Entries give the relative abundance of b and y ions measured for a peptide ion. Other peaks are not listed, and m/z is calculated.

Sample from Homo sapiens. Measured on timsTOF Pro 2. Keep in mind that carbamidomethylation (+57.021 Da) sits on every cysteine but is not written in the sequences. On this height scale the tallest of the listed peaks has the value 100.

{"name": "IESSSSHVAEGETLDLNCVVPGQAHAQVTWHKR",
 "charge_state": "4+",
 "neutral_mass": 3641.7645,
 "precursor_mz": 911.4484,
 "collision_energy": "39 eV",
 "ms2": [[303.214, 14, "y2"], [330.166, 67, "b3"], [414.198, 28, "b8++"], [581.815, 26, "y9++"], [617.334, 45, "y10++"], [626.352, 18, "y4"], [657.794, 62, "b13++"], [709.874, 14, "y12++"], [728.321, 28, "b7"], [758.400, 100, "y13++"], [771.850, 25, "b15++"], [807.934, 67, "y14++"], [826.468, 7, "y6"], [827.389, 8, "b8"], [828.392, 6, "b16++"], [857.468, 45, "y15++"], [885.413, 29, "b17++"], [898.427, 6, "b9"], [937.484, 74, "y16++"], [954.527, 6, "y7"], [965.428, 7, "b18++"], [994.505, 46, "y17++"], [1014.963, 26, "b19++"], [1027.469, 64, "b10"], [1051.047, 8, "y18++"], [1108.561, 9, "y19++"], [1165.103, 25, "y20++"], [1213.533, 18, "b12"], [1215.627, 23, "y21++"], [1314.581, 39, "b13"], [1427.665, 6, "b14"], [1515.793, 33, "y13"], [1542.692, 23, "b15"], [1614.861, 31, "y14"], [1655.776, 35, "b16"]]}

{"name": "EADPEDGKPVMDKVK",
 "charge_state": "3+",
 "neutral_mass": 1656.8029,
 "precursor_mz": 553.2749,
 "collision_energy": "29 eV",
 "ms2": [[374.276, 59, "y3"], [408.736, 62, "y7++"], [472.784, 61, "y8++"], [489.303, 39, "y4"], [501.294, 54, "y9++"], [558.808, 59, "y10++"], [620.344, 100, "y5"], [623.329, 78, "y11++"], [671.855, 80, "y12++"], [714.258, 89, "b7"], [719.412, 66, "y6"], [729.369, 33, "y13++"], [764.887, 33, "y14++"], [816.465, 30, "y7"], [944.560, 63, "y8"], [1001.581, 28, "y9"], [1116.608, 13, "y10"]]}

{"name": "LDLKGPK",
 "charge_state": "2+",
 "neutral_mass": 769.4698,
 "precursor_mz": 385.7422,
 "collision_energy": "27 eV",
 "ms2": [[229.118, 53, "b2"], [244.166, 35, "y2"], [301.187, 100, "y3"], [342.202, 42, "b3"], [429.282, 55, "y4"], [527.319, 31, "b5"], [542.366, 67, "y5"], [657.393, 82, "y6"]]}

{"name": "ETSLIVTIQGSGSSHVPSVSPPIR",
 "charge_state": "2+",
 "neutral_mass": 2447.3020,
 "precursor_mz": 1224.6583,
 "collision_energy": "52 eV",
 "ms2": [[482.309, 69, "y4"], [544.298, 42, "b5"], [569.341, 40, "y5"], [852.494, 100, "y8"], [951.562, 56, "y9"], [1319.707, 14, "y13"], [1406.739, 27, "y14"], [1463.760, 32, "y15"], [1497.754, 14, "b15"], [1591.819, 30, "y16"], [1596.823, 32, "b16"]]}

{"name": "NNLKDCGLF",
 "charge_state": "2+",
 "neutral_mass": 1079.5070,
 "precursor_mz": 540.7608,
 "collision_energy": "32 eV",
 "ms2": [[229.093, 70, "b2"], [342.177, 79, "b3"], [496.222, 43, "y4"], [585.299, 100, "b5"], [739.344, 73, "y6"], [745.330, 16, "b6"], [802.351, 50, "b7"], [852.428, 80, "y7"]]}

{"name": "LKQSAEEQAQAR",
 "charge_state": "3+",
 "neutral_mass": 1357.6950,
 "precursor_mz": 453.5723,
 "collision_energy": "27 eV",
 "ms2": [[246.156, 18, "y2"], [329.182, 5, "b6++"], [370.245, 48, "b3"], [374.215, 41, "y3"], [445.252, 100, "y4"], [457.277, 12, "b4"], [493.251, 39, "b9++"], [528.314, 7, "b5"], [557.280, 18, "b10++"], [559.265, 20, "y10++"], [573.310, 67, "y5"], [623.313, 29, "y11++"], [657.357, 11, "b6"], [702.353, 39, "y6"], [786.399, 10, "b7"], [831.396, 13, "y7"], [902.433, 12, "y8"], [989.465, 10, "y9"], [1117.523, 27, "y10"]]}